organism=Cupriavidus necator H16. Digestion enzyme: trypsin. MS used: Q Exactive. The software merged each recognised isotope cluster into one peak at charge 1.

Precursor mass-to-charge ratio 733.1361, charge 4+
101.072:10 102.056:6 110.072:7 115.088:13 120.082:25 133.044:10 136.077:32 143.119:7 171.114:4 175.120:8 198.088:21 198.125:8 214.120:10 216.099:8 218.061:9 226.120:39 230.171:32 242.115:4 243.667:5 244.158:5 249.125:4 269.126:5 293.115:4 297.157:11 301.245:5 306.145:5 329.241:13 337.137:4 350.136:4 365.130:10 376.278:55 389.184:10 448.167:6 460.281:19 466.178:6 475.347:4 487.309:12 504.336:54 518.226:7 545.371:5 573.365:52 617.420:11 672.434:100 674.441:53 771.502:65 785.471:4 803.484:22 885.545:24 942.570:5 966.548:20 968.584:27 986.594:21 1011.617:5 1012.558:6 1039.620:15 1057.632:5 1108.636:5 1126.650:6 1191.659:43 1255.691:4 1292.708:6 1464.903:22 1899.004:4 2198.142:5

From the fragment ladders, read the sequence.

The neutral mass of the precursor (m/z 733.1361, 4+) is 2928.515 Da.

The y ladder begins at 19.018 (water plus a proton) and is read from the C-terminus:
y1 376.278: +357.260 = K(+229.16)
y2 504.336: +128.058 = Q
y3 617.420: +113.084 = L/I
y4 674.441: +57.021 = G
y5 803.484: +129.043 = E
y6 966.548: +163.064 = Y
y8 1191.659: +225.111 = a gap that fits P + Q (order open)
y9 1292.708: +101.049 = T
Spacing between the final y ion and MH+: 1636.81 = a gap, left open

b-ion ladder, read starting at the N-terminus, from a single proton (1.007):
b1 329.241: +328.234 = V with the terminal +229.16
b2 460.281: +131.040 = M
b3 573.365: +113.084 = L/I
b4 672.434: +99.069 = V
b5 771.502: +99.068 = V
b6 885.545: +114.043 = N
b7 986.594: +101.049 = T
b8 1057.632: +71.038 = A

Given the precursor mass, the b ion at 1057.632 and the y ion at 1292.708 break bonds that are 580.19 apart: a gap, left open

So far the sequence reads [TMT6plex]-VMLVVNTA[580.19]T[225.111]YEGLQK[TMT6plex], with masses in place of the unread parts. Mass does not tell L from I, so L stands for either.

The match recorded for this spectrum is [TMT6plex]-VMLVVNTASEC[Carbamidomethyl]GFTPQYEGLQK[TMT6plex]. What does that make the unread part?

580.19 = SEC[Carbamidomethyl]GF (calculated 580.195)
225.111 = PQ (calculated 225.111)
Its calculated mass is 2928.513 Da, and the precursor gives 2928.515.

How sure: 0.99
Peaks accounted for:
y1	376.28
y2	504.34
y3	617.42
y4	674.44
y5	803.48
y6	966.55
y8	1191.66
y9	1292.71
b1	329.24
b2	460.28
b3	573.37
b4	672.43
b5	771.50
b6	885.55
b7	986.59
b8	1057.63
y2-NH3	487.31
y2-NH3(2+)	244.16
y5-H2O	785.47
b7-H2O	968.58
b8-H2O	1039.62
b9-H2O	1126.65
b10-H2O	1255.69
a1	301.25
a3	545.37
internal-GL-CO	143.12
internal-GL	171.11
internal-NT-H2O	198.09
internal-PQ-CO	198.13
internal-VN	214.12
internal-NT	216.10
internal-C[Carbamidomethyl]G	218.06
internal-PQ	226.12
internal-FT	249.13
internal-YE	293.12
internal-GFT	306.15
internal-YEG	350.14
internal-C[Carbamidomethyl]GF	365.13
internal-PQY	389.18
internal-C[Carbamidomethyl]GFT	466.18
internal-PQYE	518.23
Imm-Q	101.07
Imm-E	102.06
Imm-F	120.08
Imm-C(cam)	133.04
Imm-Y	136.08
whole tag	230.17